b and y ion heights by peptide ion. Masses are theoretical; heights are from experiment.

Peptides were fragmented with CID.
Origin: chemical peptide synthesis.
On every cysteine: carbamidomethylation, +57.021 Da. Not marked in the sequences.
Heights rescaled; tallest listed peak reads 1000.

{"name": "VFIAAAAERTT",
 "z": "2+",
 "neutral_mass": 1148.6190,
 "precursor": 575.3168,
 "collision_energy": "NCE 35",
 "mzs": [221.1132,247.1441,360.1878,360.2282,377.2143,431.2653,452.2484,465.2638,502.3024,506.2569,515.7877,525.7825,573.3395,577.2940,644.3766,648.3311,719.3682,773.4192,790.4053,903.4894,929.5203,1030.5680,1050.5579],
 "intensities": [102,189,159,159,254,170,89,413,562,491,1000,9,1,1,312,526,405,185,346,252,460,192,6],
 "ion": ["y2","b2","y7²⁺","b3","y3","b4","y9²⁺","b9²⁺","b5","y4","b10²⁺","y10²⁺","b6","y5","b7","y6","y7","b8","y8","y9","b9","b10","y10"]}

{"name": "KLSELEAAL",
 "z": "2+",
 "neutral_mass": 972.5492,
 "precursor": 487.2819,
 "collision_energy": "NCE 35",
 "mzs": [203.1390,242.1863,274.1761,286.1761,329.2183,350.6974,386.2160,403.2187,421.7346,458.2609,516.3028,571.3450,645.3454,700.3876,732.3774,771.4247,842.4618,845.4615],
 "intensities": [133,30,81,1,21,4,143,133,622,69,50,177,16,232,30,377,1000,1],
 "ion": ["y2","b2","y3","b5²⁺","b3","b6²⁺","b7²⁺","y4","b8²⁺","b4","y5","b5","y6","b6","y7","b7","b8","y8"]}

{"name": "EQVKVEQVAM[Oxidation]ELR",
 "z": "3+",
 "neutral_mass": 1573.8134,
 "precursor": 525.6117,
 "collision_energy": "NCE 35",
 "mzs": [175.1190,209.1264,243.1396,258.1085,282.6441,288.2030,318.1627,357.1768,357.1951,367.6969,417.2456,421.2243,431.7262,470.7585,485.2718,496.2475,506.2771,545.7817,564.2810,579.7948,584.3402,609.8292,635.3181,644.3161,659.3634,700.8582,713.3828,734.3865,841.4414,862.4451,940.5098,991.4877,1011.5469,1090.5562],
 "intensities": [54,1,5,30,85,98,392,71,71,184,181,13,145,46,100,72,79,72,736,15,67,261,1000,29,245,9,26,218,18,25,14,1,1,1],
 "ion": ["y1","y3²⁺","b4²⁺","b2","y4²⁺","y2","y5²⁺","b3","b6²⁺","y6²⁺","y3","b7²⁺","y7²⁺","b8²⁺","b4","y8²⁺","b9²⁺","y9²⁺","y4","b10²⁺","b5","y10²⁺","y5","b11²⁺","y11²⁺","b12²⁺","b6","y6","b7","y7","b8","y8","b9","y9"]}

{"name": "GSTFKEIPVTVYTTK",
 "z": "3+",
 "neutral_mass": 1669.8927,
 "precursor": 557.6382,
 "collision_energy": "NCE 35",
 "mzs": [175.1077,246.1084,248.1605,261.1396,306.1736,325.6609,349.2082,356.6974,382.2029,393.1768,406.2316,430.7292,454.7580,480.2635,511.3000,512.2715,530.7873,580.3215,611.3399,639.8688,650.3144,661.8531,712.3770,712.3876,713.4030,763.3985,807.4429,811.4560,860.4512,908.5088,959.5197,1060.5674,1159.6357],
 "intensities": [5,2,13,1,38,3,49,249,182,6,9,513,1000,471,44,465,375,118,224,14,56,49,937,937,355,795,3,130,6,197,136,21,4],
 "ion": ["y3²⁺","b3","y2","b5²⁺","y5²⁺","b6²⁺","y3","y6²⁺","b7²⁺","b4","y7²⁺","b8²⁺","y8²⁺","b9²⁺","y9²⁺","y4","b10²⁺","b11²⁺","y5","y11²⁺","b6","b12²⁺","b13²⁺","y6","y12²⁺","b7","y14²⁺","y7","b8","y8","b9","b10","b11"]}

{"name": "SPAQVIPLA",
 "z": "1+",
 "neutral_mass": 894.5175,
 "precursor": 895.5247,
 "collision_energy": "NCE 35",
 "mzs": [256.1292,300.1918,384.1878,413.2758,483.2562,512.3442,596.3402,640.4028,693.3930,711.4399,806.4771,808.4927],
 "intensities": [3,15,47,28,166,2,1000,7,28,6,160,3],
 "ion": ["b3","y3","b4","y4","b5","y5","b6","y6","b7","y7","b8","y8"]}

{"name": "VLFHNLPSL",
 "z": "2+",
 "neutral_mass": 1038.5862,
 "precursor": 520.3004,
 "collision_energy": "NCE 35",
 "mzs": [213.1598,219.1339,249.1472,306.1686,316.1867,360.2282,362.7107,411.2371,414.2242,429.2708,454.7531,470.7662,497.2871,543.3137,611.3300,680.3726,724.4141,821.4669,827.4410,908.4988,940.5251],
 "intensities": [60,48,2,1,718,10,16,229,11,33,226,21,194,8,44,18,1000,20,177,92,8],
 "ion": ["b2","y2","b4²⁺","b5²⁺","y3","b3","b6²⁺","b7²⁺","y7²⁺","y4","b8²⁺","y8²⁺","b4","y5","b5","y6","b6","b7","y7","b8","y8"]}

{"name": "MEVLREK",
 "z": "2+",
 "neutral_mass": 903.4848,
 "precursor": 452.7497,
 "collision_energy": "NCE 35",
 "mzs": [147.1128,261.0904,273.1739,276.1554,315.1756,322.7081,360.1588,379.6969,387.2294,432.2565,473.2428,545.3406,629.3439,644.4090,758.3865,773.4516],
 "intensities": [52,437,7,23,20,151,145,28,133,150,13,364,54,1000,163,218],
 "ion": ["y1","b2","y4²⁺","y2","b5²⁺","y5²⁺","b3","b6²⁺","y6²⁺","y3","b4","y4","b5","y5","b6","y6"]}

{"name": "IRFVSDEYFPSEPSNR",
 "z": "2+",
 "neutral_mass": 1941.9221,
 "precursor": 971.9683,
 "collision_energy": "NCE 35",
 "mzs": [270.1924,289.1619,376.1939,417.2609,467.2249,473.2467,516.3293,579.2849,602.2892,603.3613,613.2778,670.7913,671.3273,689.3213,714.3073,718.3882,763.8416,784.3750,786.3741,827.8910,837.3757,847.4308,915.4263,933.4424,1010.4942,1096.5059,1157.5626,1225.5483,1254.6154,1340.5753,1341.6473,1427.6074,1470.6899,1526.6758,1567.7427,1654.7748,1673.7441,1768.8177],
 "intensities": [1,6,4,9,2,430,19,4,16,26,6,3,14,22,5,1000,2,3,293,4,6,180,45,119,61,221,232,845,10,51,64,67,491,33,2,8,78,44],
 "ion": ["b2","y2","y3","b3","y8²⁺","y4","b4","b9²⁺","y5","b5","y10²⁺","y11²⁺","b11²⁺","y6","y12²⁺","b6","y13²⁺","b13²⁺","y7","b14²⁺","y14²⁺","b7","y15²⁺","y8","b8","y9","b9","y10","b10","y11","b11","y12","b12","y13","b13","b14","y14","b15"]}

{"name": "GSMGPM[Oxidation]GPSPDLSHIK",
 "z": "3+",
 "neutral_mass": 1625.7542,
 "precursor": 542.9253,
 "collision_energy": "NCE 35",
 "mzs": [199.1315,260.1969,276.1013,299.1896,333.1227,356.7030,397.2558,405.2294,430.1755,448.7455,484.2878,497.2718,525.7825,577.2109,597.3719,599.3002,634.2324,647.8267,676.3373,684.2896,712.3988,740.8316,741.8576,785.3736,809.4516,818.3171,896.4836,915.3699,993.5364,1030.3969,1050.5579,1143.4810,1197.5933],
 "intensities": [1,6,8,11,50,2,4,85,2,5,11,44,174,25,13,13,5,591,1000,4,9,7,276,1,120,13,5,1,4,4,4,1,1],
 "ion": ["y3²⁺","y2","b3","y5²⁺","b4","y6²⁺","y3","y7²⁺","b5","y8²⁺","y4","y9²⁺","y10²⁺","b6","y5","y11²⁺","b7","y12²⁺","y13²⁺","b14²⁺","y6","b15²⁺","y14²⁺","y15²⁺","y7","b9","y8","b10","y9","b11","y10","b12","y11"]}

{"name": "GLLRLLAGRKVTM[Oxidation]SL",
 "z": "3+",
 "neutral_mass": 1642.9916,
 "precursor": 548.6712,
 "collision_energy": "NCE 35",
 "mzs": [171.1128,219.1339,277.1947,284.1969,333.7367,366.1693,369.2552,397.7660,440.2980,454.2551,467.2170,475.8165,489.7737,539.8640,546.3157,553.3820,566.2854,589.3983,602.8577,639.9221,666.4661,680.9083,694.3804,713.4398,737.4503,737.5032,756.9557,793.9924,794.5247,850.4815,907.5030,950.6258,978.5401,1091.6241,1278.8368],
 "intensities": [29,162,12,33,61,107,38,10,135,36,93,164,594,411,2,86,39,450,61,548,178,85,46,1000,165,165,492,8,26,23,12,6,20,1,1],
 "ion": ["b2","y2","b5²⁺","b3","b6²⁺","y3","b7²⁺","b8²⁺","b4","y8²⁺","y4","b9²⁺","y9²⁺","b10²⁺","y10²⁺","b5","y5","b11²⁺","y11²⁺","b12²⁺","b6","y12²⁺","y6","b13²⁺","y13²⁺","b7","b14²⁺","y14²⁺","b8","y7","y8","b9","y9","y10","b12"]}

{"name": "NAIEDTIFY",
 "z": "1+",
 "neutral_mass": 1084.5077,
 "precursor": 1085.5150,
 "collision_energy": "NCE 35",
 "mzs": [329.1496,428.2140,442.2336,543.2409,543.2813,644.2886,658.3083,757.3727,787.3509,900.4349,904.4411,971.4720],
 "intensities": [15,58,8,138,138,316,23,1000,54,26,867,2],
 "ion": ["y2","b4","y3","b5","y4","b6","y5","b7","y6","y7","b8","y8"]}